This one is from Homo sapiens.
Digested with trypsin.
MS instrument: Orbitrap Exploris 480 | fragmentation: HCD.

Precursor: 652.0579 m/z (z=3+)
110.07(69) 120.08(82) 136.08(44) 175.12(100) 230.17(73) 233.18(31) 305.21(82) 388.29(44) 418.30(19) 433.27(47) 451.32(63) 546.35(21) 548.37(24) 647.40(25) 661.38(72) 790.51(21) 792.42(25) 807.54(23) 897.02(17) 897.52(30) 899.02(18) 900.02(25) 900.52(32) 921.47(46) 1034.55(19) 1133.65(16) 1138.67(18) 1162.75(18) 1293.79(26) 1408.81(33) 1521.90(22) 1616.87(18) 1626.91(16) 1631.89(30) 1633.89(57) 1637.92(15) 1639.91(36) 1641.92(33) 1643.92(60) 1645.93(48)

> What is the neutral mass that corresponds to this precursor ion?
First m/z − 1.00728, then × 3: 1953.152 Da.

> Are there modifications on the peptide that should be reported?
Yes. Mods: a TMTpro tag on the N-terminus and a TMTpro tag on K10.

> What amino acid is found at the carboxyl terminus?
Arginine, R.

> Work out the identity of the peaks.
y1 +R: 175.12
y4 +SLK[+304.2071]: 807.54
y7 +ELI: 1162.75
y8 +M: 1293.79
y8²⁺: 647.40
y9 +D: 1408.81
y10 +L: 1521.90
b1 +[+304.2071]-Q: 433.27
b2 +L: 546.35
b3 +D: 661.38
b4 +M: 792.42
b5 +E: 921.47
b6 +L: 1034.55
y4-NH3: 790.51
whole tag: 305.21

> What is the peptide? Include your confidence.
[+304.2071]-QLDMELISLK[+304.2071]R (99%)

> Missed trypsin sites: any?
The count is 1, after K10.

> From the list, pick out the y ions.
y1, y4, y7, y8, y9 and y10.

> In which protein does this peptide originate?
REST corepressor 3 (RCOR3, Q9P2K3), residues 244 to 254.